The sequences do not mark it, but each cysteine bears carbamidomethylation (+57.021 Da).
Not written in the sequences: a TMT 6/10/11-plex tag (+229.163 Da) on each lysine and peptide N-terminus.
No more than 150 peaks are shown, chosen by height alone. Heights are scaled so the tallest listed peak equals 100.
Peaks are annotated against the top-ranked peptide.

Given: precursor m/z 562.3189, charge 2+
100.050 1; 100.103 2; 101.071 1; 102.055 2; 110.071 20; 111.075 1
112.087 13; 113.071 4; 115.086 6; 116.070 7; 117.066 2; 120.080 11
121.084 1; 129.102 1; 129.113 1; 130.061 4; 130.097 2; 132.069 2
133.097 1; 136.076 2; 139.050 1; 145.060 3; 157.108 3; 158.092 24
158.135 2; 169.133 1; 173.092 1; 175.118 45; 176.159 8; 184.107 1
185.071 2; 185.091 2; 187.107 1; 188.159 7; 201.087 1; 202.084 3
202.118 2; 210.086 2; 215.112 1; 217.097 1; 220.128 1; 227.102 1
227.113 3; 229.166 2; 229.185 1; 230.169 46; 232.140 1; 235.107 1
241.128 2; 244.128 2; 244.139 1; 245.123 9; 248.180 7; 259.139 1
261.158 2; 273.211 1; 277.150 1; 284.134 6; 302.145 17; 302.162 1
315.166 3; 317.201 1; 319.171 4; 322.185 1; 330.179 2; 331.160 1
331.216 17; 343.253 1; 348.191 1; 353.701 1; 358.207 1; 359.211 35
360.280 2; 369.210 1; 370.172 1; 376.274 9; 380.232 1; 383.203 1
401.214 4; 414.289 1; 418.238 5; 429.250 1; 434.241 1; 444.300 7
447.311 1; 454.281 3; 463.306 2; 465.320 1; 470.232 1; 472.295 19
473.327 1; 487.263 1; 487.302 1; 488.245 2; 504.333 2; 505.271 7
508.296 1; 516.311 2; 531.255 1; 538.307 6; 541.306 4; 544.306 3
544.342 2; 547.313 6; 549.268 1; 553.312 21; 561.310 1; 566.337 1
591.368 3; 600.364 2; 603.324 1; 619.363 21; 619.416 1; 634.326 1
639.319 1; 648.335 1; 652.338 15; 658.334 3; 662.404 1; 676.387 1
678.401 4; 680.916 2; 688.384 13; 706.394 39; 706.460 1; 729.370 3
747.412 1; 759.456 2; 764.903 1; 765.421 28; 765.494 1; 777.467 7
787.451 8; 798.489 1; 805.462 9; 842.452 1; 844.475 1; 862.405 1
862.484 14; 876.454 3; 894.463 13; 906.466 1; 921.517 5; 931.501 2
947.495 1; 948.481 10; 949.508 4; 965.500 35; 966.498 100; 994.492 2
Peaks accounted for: [(175.12, "y1"), (319.17, "y3"), (418.24, "y4"), (505.27, "y5"), (652.34, "y6"), (765.42, "y7"), (359.21, "b1"), (472.30, "b2"), (619.36, "b3"), (706.39, "b4"), (805.46, "b5"), (862.48, "b6"), (949.51, "b7"), (157.11, "y1-H2O"), (158.09, "y1-NH3"), (244.14, "y2-H2O"), (245.12, "y2-NH3"), (302.15, "y3-NH3"), (401.21, "y4-NH3"), (487.26, "y5-H2O"), (488.25, "y5-NH3"), (634.33, "y6-H2O"), (747.41, "y7-H2O"), (454.28, "b2-H2O"), (688.38, "b4-H2O"), (787.45, "b5-H2O"), (844.48, "b6-H2O"), (931.50, "b7-H2O"), (331.22, "a1"), (444.30, "a2"), (591.37, "a3"), (678.40, "a4"), (777.47, "a5"), (921.52, "a7"), (553.31, "precursor-H2O++"), (117.07, "internal GS-CO"), (145.06, "internal GS"), (187.11, "internal SV"), (217.10, "internal FS-H2O"), (235.11, "internal FS"), (244.13, "internal SVG"), (261.16, "internal IF"), (330.18, "internal IFS-H2O"), (331.16, "internal SVGS"), (348.19, "internal IFS"), (102.06, "imm E"), (112.09, "imm R-NH3"), (120.08, "imm F"), (129.11, "imm R"), (230.17, "intact tag"), (121.08, "imm F isotope")]
Putative peptide: EIFSVGSR
P(correct): 99%
Mods: only the fixed ones | Monoisotopic mass: 1122.6236 Da | Explained intensity: 57% | Neutral mass: 1122.623 Da | Order not fixed by the main ion series: none

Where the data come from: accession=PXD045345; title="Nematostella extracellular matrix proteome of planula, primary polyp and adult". The origin of the sample is Nematostella vectensis. Sample details: material: decellularized mesoglea (extracellular matrix). Digestion of the proteins employed trypsin. Which instrument? Q Exactive.